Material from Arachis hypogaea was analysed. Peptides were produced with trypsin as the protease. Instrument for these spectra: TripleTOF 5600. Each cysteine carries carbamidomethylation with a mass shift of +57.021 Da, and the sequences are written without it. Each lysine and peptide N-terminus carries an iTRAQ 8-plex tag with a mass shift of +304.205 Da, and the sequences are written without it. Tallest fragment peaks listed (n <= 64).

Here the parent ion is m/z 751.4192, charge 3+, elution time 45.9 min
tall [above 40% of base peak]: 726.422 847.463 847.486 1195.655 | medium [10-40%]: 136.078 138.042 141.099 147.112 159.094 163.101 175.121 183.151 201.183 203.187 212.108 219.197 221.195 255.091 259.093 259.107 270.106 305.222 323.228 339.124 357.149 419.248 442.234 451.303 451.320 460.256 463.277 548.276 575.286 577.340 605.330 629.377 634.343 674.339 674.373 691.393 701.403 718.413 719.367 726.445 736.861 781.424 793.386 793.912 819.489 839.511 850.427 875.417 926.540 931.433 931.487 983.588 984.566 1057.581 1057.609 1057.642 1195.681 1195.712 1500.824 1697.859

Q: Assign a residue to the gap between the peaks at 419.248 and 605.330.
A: The interval measures 186.082 and matches tryptophan (W), residue mass 186.079.

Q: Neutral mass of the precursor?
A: In daltons, 2251.236, from (m/z − 1.00728) × 3.

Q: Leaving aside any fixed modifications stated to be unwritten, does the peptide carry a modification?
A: No.

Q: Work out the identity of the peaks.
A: y1 = 175.121; y5 = 629.377; y6 = 726.422; y7 = 839.511; y8 = 926.540; y11 = 1195.655; b1 = 419.248; b2 = 605.330; b3 = 718.413; b4 = 847.463; b6 = 1057.609; b3-NH3 = 701.403; a2 = 577.340; int PDG = 270.106; W immonium = 159.094

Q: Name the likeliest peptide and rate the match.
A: NWLEPLPDGSLPNINIR
Confidence in the match: secure
Could also be: none close

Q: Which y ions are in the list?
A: y1, y5, y6, y7, y8 and y11.

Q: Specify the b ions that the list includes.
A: b1, b2, b3, b4 and b6.

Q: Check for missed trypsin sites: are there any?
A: None.

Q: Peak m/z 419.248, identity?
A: Assignment for m/z 419.248: b1, i.e. the first residue (N), charge 1+.